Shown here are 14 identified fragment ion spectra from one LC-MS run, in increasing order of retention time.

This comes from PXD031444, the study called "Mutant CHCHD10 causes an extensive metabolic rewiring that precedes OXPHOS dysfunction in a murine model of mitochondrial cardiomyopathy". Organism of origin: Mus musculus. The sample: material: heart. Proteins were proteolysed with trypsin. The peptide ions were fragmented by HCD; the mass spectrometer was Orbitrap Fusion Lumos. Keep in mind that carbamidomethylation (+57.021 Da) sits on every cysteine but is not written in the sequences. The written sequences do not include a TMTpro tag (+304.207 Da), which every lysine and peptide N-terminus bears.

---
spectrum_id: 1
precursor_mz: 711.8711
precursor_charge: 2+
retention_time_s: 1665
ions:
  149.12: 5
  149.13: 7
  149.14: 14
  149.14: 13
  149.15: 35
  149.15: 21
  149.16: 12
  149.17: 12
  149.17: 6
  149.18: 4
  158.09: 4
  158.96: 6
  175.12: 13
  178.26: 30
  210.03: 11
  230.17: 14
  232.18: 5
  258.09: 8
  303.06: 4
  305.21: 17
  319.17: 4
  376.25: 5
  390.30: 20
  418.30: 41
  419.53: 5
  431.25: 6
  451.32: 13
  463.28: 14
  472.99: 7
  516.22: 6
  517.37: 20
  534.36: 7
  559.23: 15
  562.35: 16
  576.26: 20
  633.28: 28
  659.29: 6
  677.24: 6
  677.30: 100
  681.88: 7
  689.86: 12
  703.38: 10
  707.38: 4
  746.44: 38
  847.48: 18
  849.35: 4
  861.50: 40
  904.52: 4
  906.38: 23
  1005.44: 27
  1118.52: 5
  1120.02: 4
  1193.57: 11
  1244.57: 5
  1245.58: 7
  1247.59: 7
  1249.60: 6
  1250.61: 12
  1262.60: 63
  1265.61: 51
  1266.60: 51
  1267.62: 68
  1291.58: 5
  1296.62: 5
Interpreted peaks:
677.30: y6
418.30: b1
746.44: b5
1005.44: y10
906.38: y9
517.37: b2
576.26: y5
390.30: a1
847.48: b6
305.21: whole tag
559.23: y5-NH3
175.12: y1
659.29: y6-H2O
158.09: y1-NH3
319.17: y3
849.35: y8
Putative peptide: LVGGDTPCSGR (prob. 99%)
Formula: C52[13C]7H100N16[15N]2O20S
Precursor mass error: +1.3 ppm
Intensity explained: 35%
Protein: CD5 antigen-like (Cd5l, Q9QWK4)
Precursor neutral mass: 1421.728 Da

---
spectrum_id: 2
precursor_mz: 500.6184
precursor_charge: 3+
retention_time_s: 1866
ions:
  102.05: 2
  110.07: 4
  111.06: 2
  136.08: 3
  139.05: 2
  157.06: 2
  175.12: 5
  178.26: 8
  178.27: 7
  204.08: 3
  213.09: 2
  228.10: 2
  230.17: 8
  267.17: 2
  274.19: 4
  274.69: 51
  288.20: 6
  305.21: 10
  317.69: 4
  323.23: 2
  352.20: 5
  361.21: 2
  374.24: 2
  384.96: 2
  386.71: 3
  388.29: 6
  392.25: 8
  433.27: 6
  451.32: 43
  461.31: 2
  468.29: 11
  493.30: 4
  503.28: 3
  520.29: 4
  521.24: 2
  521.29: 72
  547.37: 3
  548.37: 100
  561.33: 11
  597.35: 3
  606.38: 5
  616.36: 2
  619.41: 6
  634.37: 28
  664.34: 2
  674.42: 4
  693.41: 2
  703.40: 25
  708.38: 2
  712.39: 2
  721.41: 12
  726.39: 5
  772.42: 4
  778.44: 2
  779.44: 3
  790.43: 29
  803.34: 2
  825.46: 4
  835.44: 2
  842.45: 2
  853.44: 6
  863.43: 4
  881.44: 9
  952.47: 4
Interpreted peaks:
548.37: y2
521.29: b2
274.69: y2 2+
451.32: y1
634.37: b3
703.40: b4-H2O
721.41: b4
305.21: whole tag
881.44: b5
392.25: b1
619.41: y3
853.44: a5
606.38: a3
493.30: a2
863.43: b5-H2O
952.47: b6
779.44: y4
503.28: b2-H2O
693.41: a4
616.36: b3-H2O
102.05: Imm-E
Putative peptide: SELSCAPK (prob. 99%)
Formula: C52[13C]14H112N12[15N]4O20S
Precursor mass error: +1.5 ppm
Intensity explained: 68%
Protein: Coronin-1C (Coro1c, Q9WUM4)
Precursor neutral mass: 1498.833 Da
Probably co-isolated: QQLVETHLAR (3+, m/z 500.30): y1 175.12, b2 561.33, y5 597.35, b3 674.42, y6 726.39, y7 825.46

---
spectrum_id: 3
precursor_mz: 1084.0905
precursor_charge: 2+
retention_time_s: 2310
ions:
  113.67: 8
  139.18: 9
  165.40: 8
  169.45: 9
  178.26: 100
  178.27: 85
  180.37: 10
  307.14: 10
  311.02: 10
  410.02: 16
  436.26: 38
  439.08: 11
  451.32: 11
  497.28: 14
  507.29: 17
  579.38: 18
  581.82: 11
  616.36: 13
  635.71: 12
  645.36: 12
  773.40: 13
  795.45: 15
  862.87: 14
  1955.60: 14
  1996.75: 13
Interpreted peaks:
436.26: b1
579.38: y2
507.29: b2
795.45: y4
773.40: b4
616.36: a3
451.32: y1
Putative peptide: MAHEGALTGVTTDQK (prob. 90%)
Formula: C80[13C]14H157N21[15N]4O30S
Precursor mass error: +3.0 ppm
Intensity explained: 26%
Protein: Titin (Ttn, A2ASS6)
Precursor neutral mass: 2166.166 Da

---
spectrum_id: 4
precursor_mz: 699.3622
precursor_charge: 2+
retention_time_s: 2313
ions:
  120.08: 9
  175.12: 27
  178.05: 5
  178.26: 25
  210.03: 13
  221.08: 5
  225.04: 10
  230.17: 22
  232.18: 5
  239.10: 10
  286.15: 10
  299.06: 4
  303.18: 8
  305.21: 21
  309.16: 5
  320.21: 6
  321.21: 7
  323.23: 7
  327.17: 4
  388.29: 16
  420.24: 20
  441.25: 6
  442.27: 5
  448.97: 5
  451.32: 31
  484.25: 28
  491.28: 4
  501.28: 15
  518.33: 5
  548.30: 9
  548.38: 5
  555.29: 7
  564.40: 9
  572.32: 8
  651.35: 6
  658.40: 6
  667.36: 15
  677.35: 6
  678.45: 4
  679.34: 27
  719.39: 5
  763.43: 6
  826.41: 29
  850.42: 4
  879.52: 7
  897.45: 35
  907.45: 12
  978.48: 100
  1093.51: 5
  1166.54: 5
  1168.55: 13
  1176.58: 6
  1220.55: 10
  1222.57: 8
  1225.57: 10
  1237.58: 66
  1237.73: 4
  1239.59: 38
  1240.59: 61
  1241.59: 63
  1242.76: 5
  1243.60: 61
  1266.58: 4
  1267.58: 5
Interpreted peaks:
978.48: y9
897.45: b6
826.41: b5
484.25: y4-NH3
175.12: y1
679.34: b4
305.21: whole tag
420.24: b1
501.28: y4
907.45: y8
286.15: y2-NH3
120.08: Imm-F
548.30: b3
572.32: y5
303.18: y2
555.29: y5-NH3
651.35: a4
309.16: int. PTQ-H2O
719.39: y6
491.28: b2
850.42: y7
327.17: int. PTQ
Putative peptide: DAGMFAPTQR (prob. 99%)
Formula: C54[13C]7H97N15[15N]2O18S
Precursor mass error: +0.3 ppm
Intensity explained: 39%
Protein: Choline-phosphate cytidylyltransferase A (Pcyt1a, P49586)
Precursor neutral mass: 1396.710 Da

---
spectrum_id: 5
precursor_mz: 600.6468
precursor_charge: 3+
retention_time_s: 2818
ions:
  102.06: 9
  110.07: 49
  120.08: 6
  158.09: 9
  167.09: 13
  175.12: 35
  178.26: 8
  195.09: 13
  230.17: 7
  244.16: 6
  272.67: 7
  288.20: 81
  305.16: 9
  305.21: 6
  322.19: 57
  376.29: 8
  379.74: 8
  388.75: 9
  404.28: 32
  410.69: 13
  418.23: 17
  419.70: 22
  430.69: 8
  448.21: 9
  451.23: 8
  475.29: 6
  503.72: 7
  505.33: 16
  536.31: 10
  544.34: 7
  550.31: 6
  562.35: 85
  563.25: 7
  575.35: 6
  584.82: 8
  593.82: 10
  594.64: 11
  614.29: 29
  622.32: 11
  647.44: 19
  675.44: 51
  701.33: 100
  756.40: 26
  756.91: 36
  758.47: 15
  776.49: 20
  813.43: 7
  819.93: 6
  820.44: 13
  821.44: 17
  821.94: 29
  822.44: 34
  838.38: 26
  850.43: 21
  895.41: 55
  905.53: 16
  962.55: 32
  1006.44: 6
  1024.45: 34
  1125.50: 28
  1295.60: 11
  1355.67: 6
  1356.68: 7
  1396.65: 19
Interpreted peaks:
701.33: y5
562.35: b3
322.19: y2
895.41: y7
675.44: b4
110.07: Imm-H
175.12: y1
1024.45: y8
404.28: b1
962.55: b7
614.29: y4
1125.50: y9
838.38: y6
419.70: y6 2+
776.49: b5
647.44: a4
1396.65: y12
905.53: b6
505.33: b2
758.47: b5-H2O
195.09: int. GH
167.09: int. GH-CO
410.69: y6-H2O 2+
594.64: prec-H2O 3+
1295.60: y11
593.82: b9 2+
158.09: y1-NH3
305.16: y2-NH3
448.21: y7 2+
102.06: Imm-E
584.82: b9-H2O 2+
376.29: a1
451.23: y3
563.25: y9 2+
503.72: y8-H2O 2+
544.34: b3-H2O
305.21: whole tag
550.31: b8 2+
1006.44: y8-H2O
120.08: Imm-F
Putative peptide: VTGLTEGHSYEFR (prob. 99%)
Formula: C74[13C]7H123N19[15N]2O25
Precursor mass error: +0.6 ppm
Intensity explained: 70%
Protein: Titin (Ttn, A2ASS6)
Precursor neutral mass: 1798.919 Da

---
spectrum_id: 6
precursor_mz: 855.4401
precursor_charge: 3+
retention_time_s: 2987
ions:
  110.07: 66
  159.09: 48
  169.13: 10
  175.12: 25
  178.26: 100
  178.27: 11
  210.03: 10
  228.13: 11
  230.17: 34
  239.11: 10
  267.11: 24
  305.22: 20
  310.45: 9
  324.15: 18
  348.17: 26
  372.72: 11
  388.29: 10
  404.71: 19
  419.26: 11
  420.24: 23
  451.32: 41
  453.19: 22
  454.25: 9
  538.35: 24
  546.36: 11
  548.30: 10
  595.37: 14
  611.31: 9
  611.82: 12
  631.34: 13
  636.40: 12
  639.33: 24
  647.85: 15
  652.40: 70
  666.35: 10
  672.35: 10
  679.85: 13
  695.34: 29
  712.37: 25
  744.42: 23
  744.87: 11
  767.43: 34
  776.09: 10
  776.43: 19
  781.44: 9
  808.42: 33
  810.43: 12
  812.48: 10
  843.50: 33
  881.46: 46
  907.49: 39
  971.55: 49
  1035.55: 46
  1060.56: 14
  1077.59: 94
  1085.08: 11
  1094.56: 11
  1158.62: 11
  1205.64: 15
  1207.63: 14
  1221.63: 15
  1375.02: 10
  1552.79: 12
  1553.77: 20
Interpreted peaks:
1077.59: y8
652.40: y4
110.07: Imm-H
971.55: b6-CH4SO
159.09: Imm-W
881.46: y6
1035.55: b6
451.32: y1
907.49: b5
767.43: y5
808.42: b4
695.34: b3
267.11: int. HE
538.35: y2
420.24: b1
744.42: b4-CH4SO
453.19: int. WHE
305.22: whole tag
324.15: int. WH
1221.63: b7
595.37: y3
1060.56: y8-NH3
679.85: b8 2+
631.34: b3-CH4SO
228.13: int. VQ
672.35: y10 2+
239.11: int. HE-CO
548.30: b2
Putative peptide: DQM(ox)LVQWHEPVNDGGSK (prob. 99%)
Formula: C99[13C]14H176N26[15N]4O35S
Precursor mass error: -0.1 ppm
Intensity explained: 58%
Protein: Titin (Ttn, A2ASS6)
Precursor neutral mass: 2563.298 Da

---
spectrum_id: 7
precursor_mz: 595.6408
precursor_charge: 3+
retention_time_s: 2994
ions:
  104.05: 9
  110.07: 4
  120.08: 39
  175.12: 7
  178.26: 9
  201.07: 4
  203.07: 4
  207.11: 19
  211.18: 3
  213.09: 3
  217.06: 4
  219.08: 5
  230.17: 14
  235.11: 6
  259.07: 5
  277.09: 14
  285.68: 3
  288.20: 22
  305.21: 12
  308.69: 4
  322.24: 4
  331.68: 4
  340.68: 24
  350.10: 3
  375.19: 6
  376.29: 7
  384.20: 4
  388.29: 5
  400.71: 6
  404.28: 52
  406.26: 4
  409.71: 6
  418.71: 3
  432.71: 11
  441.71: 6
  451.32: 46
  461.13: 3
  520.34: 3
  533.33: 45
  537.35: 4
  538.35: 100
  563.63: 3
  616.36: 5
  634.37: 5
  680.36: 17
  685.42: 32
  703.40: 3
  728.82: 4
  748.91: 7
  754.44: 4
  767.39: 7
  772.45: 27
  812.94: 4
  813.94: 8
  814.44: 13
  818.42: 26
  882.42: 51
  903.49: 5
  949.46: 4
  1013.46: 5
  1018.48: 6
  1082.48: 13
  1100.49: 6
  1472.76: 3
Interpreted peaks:
538.35: y2
404.28: b1
882.42: b5
451.32: y1
533.33: b2
120.08: Imm-F
685.42: y3
772.45: y4
818.42: b5-CH4SO
207.11: int. SF-CO
680.36: b3
277.09: int. EM(ox)
1082.48: b7-H2O
305.21: whole tag
104.05: Imm-M
376.29: a1
767.39: b4
235.11: int. SF
1100.49: b7
259.07: int. EM(ox)-H2O
1013.46: b6
903.49: y5
616.36: b3-CH4SO
219.08: int. MS
201.07: int. MS-H2O
203.07: int. SD
949.46: b6-CH4SO
754.44: y4-H2O
350.10: int. M(ox)SD
703.40: b4-CH4SO
520.34: y2-H2O
Putative peptide: VEM(ox)SDMSFSK (prob. 99%)
Formula: C64[13C]14H127N13[15N]4O25S2
Precursor mass error: +1.4 ppm
Intensity explained: 72%
Protein: Beta-2-microglobulin (B2m, P01887)
Precursor neutral mass: 1783.901 Da

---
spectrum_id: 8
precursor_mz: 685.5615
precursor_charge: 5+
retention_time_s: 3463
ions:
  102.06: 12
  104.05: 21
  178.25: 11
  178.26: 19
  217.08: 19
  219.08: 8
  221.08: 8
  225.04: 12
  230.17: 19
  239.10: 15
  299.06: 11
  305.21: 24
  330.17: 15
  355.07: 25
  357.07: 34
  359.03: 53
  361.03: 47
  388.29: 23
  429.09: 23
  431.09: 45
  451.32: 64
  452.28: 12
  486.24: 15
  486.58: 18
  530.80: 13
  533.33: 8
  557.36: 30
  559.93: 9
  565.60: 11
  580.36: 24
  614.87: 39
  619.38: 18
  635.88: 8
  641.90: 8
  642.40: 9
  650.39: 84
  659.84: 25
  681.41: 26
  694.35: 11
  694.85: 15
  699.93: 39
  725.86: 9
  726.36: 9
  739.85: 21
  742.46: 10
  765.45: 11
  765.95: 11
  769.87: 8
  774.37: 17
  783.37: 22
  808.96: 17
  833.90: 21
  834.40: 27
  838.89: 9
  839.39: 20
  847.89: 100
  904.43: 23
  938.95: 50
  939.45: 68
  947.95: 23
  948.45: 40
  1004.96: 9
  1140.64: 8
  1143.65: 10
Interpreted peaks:
847.89: b11 2+
650.39: y6 2+
939.45: b13-H2O 2+ M+1
451.32: y1
938.95: b13-H2O 2+
948.45: b13 2+ M+1
699.93: y7 2+
614.87: y5 2+
557.36: y4 2+
681.41: y3
659.84: b8 2+
580.36: y2
305.21: whole tag
947.95: b13 2+
904.43: b12 2+
783.37: b10 2+
104.05: Imm-M
739.85: b9 2+
839.39: b11-NH3 2+
217.08: int. SE
619.38: int. ADK
808.96: y9 2+
774.37: b10-H2O 2+
330.17: int. SEL
530.80: b6 2+
452.28: b1
102.06: Imm-E
765.95: y8 2+ M+1
765.45: y8 2+
565.60: b11 3+
838.89: b11-H2O 2+
1004.96: b14-NH3 2+
219.08: int. SM
Putative peptide: FHTVRDEECSELSMVADKTEK (prob. 99%)
Formula: C128[13C]21H242N32[15N]6O48S2
Precursor mass error: +2.3 ppm
Intensity explained: 63%
Precursor neutral mass: 3422.771 Da

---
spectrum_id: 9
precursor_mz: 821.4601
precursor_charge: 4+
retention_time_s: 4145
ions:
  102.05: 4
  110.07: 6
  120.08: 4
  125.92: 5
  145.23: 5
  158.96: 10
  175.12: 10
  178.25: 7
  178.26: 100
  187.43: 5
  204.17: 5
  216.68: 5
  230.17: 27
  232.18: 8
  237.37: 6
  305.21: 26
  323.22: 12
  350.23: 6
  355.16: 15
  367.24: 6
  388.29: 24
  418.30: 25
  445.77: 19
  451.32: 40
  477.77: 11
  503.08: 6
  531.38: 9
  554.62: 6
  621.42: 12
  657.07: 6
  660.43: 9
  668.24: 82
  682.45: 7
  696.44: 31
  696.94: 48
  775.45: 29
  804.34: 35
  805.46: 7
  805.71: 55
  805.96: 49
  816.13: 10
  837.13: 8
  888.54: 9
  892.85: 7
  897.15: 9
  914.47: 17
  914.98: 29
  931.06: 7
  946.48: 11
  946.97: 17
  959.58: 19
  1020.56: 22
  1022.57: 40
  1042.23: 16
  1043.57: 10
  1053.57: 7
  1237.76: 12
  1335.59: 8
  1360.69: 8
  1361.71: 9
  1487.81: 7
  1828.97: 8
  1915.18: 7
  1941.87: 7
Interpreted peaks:
696.94: b7 2+ M+1
696.44: b7 2+
775.45: b4
914.98: y14-CH4SO 2+ M+1
305.21: whole tag
418.30: b1
959.58: b6
445.77: y5-CH4SO 2+
914.47: y14-CH4SO 2+
946.97: y14 2+ M+1
946.48: y14 2+
477.77: y5 2+
175.12: y1
660.43: b3
888.54: b5
531.38: b2
805.46: prec-CH4SO 4+
102.05: Imm-E
Putative peptide: LIEDLAKPGAELPEEDEAM(ox)KR (prob. 90%)
Formula: C125[13C]21H243N29[15N]6O46S
Precursor mass error: +3.5 ppm
Intensity explained: 30%
Protein: Ryanodine receptor 2 (Ryr2, E9Q401)
Precursor neutral mass: 3281.811 Da

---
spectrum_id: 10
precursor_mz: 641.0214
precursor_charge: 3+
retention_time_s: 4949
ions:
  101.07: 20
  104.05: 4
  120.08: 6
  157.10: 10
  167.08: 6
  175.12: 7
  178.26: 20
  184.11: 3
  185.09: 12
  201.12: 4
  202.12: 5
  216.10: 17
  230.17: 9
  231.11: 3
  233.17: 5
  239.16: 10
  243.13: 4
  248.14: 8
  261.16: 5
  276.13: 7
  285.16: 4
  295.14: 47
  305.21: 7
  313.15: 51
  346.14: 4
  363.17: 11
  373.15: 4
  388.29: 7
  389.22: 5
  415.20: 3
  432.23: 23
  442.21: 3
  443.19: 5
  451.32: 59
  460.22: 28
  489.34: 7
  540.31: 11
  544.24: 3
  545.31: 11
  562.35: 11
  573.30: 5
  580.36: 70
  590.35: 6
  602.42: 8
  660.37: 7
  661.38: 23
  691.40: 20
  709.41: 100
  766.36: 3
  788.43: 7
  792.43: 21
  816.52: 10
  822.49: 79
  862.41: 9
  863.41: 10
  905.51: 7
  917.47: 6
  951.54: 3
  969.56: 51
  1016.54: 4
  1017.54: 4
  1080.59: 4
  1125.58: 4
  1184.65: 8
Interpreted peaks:
661.38: b4
792.43: b5
101.07: Imm-Q
562.35: a3
788.43: y7
175.12: y1
905.51: b6
660.37: y6
305.21: whole tag
917.47: y8
590.35: b3
202.12: y3 2+
1017.54: y9 M+1
1016.54: y9
104.05: Imm-M
Putative peptide: DLGAMIVEQGTVLDR (prob. 90%)
Formula: C76[13C]7H142N20[15N]2O27S
Precursor mass error: +5.9 ppm
Intensity explained: 15%
Protein: Syntaxin-16 (Stx16, Q8BVI5)
Precursor neutral mass: 1920.042 Da

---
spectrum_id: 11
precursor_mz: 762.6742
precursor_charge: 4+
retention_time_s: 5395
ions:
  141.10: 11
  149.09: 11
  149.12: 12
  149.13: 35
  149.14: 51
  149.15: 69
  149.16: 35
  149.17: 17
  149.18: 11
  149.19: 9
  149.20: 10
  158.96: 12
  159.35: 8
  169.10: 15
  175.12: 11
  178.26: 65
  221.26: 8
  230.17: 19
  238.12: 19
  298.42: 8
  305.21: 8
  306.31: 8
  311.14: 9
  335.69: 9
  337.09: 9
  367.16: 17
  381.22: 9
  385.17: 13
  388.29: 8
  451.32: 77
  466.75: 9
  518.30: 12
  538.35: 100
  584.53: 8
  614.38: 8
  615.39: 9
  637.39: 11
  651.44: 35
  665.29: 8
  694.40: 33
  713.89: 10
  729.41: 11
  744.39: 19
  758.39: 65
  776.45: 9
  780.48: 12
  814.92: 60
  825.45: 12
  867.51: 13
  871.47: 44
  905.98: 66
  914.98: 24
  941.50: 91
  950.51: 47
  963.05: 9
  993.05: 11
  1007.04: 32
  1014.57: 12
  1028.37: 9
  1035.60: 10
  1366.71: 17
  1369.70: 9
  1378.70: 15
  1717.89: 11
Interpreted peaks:
538.35: y2
941.50: b16-H2O 2+
451.32: y1
905.98: b15-H2O 2+
758.39: b12 2+
814.92: b13 2+
950.51: b7
871.47: b14 2+
651.44: y3
1007.04: b17 2+
914.98: b15 2+
1378.70: b11
169.10: int. PA
385.17: int. PASE
867.51: y5
518.30: y7 2+
780.48: y4
141.10: int. PA-CO
993.05: y16 2+
1035.60: y7
776.45: b5
305.21: whole tag
Putative peptide: VSLGDSSLEADHIISAIPASELSK (prob. 99%)
Formula: C121[13C]14H225N29[15N]4O45
Precursor mass error: -0.2 ppm
Intensity explained: 53%
Protein: Protoporphyrinogen oxidase (Ppox, P51175)
Precursor neutral mass: 3046.668 Da

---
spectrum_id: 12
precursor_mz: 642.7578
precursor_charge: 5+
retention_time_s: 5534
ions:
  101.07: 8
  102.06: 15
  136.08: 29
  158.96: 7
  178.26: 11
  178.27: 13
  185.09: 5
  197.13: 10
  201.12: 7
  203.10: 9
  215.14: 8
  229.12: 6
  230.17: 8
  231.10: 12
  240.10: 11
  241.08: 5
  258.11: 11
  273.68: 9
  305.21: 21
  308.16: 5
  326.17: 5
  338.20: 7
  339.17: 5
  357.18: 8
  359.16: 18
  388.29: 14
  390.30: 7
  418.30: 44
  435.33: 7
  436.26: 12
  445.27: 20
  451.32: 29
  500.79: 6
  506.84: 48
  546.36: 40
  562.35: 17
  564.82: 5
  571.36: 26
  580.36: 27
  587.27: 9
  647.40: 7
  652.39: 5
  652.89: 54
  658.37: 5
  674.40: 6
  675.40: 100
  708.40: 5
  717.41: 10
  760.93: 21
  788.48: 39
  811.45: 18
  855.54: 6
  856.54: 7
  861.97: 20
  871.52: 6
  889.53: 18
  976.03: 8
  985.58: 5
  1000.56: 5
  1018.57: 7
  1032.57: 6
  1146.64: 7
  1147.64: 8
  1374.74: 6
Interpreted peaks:
675.40: b3
652.89: y5 2+
506.84: y3 2+
418.30: b1
546.36: b2
788.48: b4
136.08: Imm-Y
451.32: y1
580.36: y2
571.36: y4 2+
760.93: y7 2+
305.21: whole tag
861.97: y9 2+
359.16: int. TEQ
889.53: b5
811.45: y8 2+
562.35: y2-H2O
102.06: Imm-E
231.10: int. TE
258.11: int. QE
240.10: int. QE-H2O
197.13: int. IT-H2O
717.41: y6 2+
203.10: int. TT
357.18: int. QLD
215.14: int. IT
101.07: Imm-Q
1147.64: b7 M+1
976.03: y11 2+
1146.64: b7
647.40: a3
1018.57: b6
201.12: int. LD-CO
390.30: a1
1032.57: y12 2+
871.52: b5-H2O
1374.74: b9
229.12: int. LD
708.40: y6-H2O 2+
185.09: int. TT-H2O
658.37: b3-NH3
1000.56: b6-H2O
Putative peptide: IQEITEQLDITTSEYEKEK (prob. 99%)
Formula: C123[13C]21H236N26[15N]6O48
Precursor mass error: -0.3 ppm
Intensity explained: 81%
Protein: 60 kDa heat shock protein, mitochondrial (Hspd1, P63038)
Precursor neutral mass: 3208.753 Da

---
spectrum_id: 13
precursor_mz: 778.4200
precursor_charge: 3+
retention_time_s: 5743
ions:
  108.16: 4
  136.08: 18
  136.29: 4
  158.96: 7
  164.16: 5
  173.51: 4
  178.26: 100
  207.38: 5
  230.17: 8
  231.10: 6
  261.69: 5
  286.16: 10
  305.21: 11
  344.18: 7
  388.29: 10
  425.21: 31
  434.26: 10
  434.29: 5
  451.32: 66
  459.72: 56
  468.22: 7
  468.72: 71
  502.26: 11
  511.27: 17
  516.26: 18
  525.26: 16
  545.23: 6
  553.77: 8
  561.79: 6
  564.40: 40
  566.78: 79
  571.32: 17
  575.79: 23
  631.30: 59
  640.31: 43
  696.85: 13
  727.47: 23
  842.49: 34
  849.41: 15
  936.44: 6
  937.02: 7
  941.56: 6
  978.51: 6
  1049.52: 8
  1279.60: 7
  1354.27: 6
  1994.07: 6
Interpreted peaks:
566.78: b7-H2O 2+
468.72: b5 2+
451.32: y1
631.30: b8-H2O 2+
459.72: b5-H2O 2+
640.31: b8 2+
564.40: y2
842.49: y4
425.21: b4 2+
727.47: y3
575.79: b7 2+
516.26: b6-H2O 2+
136.08: Imm-Y
571.32: b2
525.26: b6 2+
849.41: b4
696.85: b9 2+
305.21: whole tag
286.16: b2 2+
434.26: b1
1049.52: b6
344.18: int. LTE
941.56: y5
231.10: int. TE
936.44: b5
Putative peptide: EHYDSLTELVDYLK (prob. 99%)
Formula: C94[13C]14H167N19[15N]4O33
Precursor mass error: -2.8 ppm
Intensity explained: 74%
Protein: Metalloreductase STEAP4 (Steap4, Q923B6)
Precursor neutral mass: 2332.238 Da

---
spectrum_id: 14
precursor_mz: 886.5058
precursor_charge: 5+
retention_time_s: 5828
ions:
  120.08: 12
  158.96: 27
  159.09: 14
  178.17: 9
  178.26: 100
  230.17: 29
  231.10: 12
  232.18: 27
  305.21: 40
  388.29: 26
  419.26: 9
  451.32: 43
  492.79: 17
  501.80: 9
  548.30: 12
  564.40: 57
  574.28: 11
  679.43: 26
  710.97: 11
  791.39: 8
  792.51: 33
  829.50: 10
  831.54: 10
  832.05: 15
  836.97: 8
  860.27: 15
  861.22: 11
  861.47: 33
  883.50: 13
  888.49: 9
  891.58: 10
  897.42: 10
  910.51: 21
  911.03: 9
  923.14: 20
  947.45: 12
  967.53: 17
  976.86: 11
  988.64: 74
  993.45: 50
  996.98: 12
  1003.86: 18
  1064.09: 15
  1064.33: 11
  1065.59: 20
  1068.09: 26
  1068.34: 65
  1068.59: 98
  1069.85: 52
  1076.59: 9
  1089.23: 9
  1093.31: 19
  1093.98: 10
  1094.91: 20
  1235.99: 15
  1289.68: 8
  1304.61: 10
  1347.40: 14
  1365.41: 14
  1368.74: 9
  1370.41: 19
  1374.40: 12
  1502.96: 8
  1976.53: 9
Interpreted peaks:
988.64: y6
564.40: y2
993.45: b7
451.32: y1
305.21: whole tag
792.51: y4
679.43: y3
923.14: b19 3+
832.05: y9 2+ M+1
159.09: Imm-W
548.30: b2
710.97: y7 2+
831.54: y9 2+
897.42: b13 2+
891.58: y5
419.26: b1
791.39: b5
Putative peptide: NEGGESDWVRTEEVVVKEDLQKPVLDLK (prob. 90%)
Formula: C172[13C]28H327N41[15N]8O61
Precursor mass error: +5.2 ppm
Intensity explained: 32%
Protein: Titin (Ttn, A2ASS6)
Precursor neutral mass: 4427.493 Da